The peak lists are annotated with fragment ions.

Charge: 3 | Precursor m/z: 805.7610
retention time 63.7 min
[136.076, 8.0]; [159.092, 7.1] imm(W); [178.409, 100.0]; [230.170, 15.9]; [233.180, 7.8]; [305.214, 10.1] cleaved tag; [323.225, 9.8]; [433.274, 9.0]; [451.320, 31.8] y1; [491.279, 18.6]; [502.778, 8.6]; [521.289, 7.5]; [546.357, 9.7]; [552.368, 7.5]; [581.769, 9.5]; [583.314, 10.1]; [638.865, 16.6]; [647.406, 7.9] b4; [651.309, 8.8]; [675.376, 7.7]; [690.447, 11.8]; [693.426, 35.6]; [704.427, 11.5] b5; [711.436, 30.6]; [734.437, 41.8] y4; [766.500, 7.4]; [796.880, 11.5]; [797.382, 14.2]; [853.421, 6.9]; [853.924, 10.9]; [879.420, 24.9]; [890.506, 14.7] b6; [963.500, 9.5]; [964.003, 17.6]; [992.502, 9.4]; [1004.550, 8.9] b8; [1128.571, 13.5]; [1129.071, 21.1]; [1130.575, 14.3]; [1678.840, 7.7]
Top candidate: (+304.21)-LTGAGWGGC(+57.02)TVSMVPADK(+304.21)
Match confidence: very likely, 90%
Formula: C93[13C]14H173N23[15N]4O31S2
Precursor error: +1.2 ppm
Explained intensity: 21%
Bond coverage: 6 of 17
Measured neutral mass: 2414.261 Da
Order taken from the database: L1-A4, C9-V14, P15-D17

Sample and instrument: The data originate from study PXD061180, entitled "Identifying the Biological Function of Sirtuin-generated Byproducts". The sample is from Homo sapiens. Digestion enzyme: trypsin. Data were collected with HCD fragmentation on Orbitrap Fusion Lumos.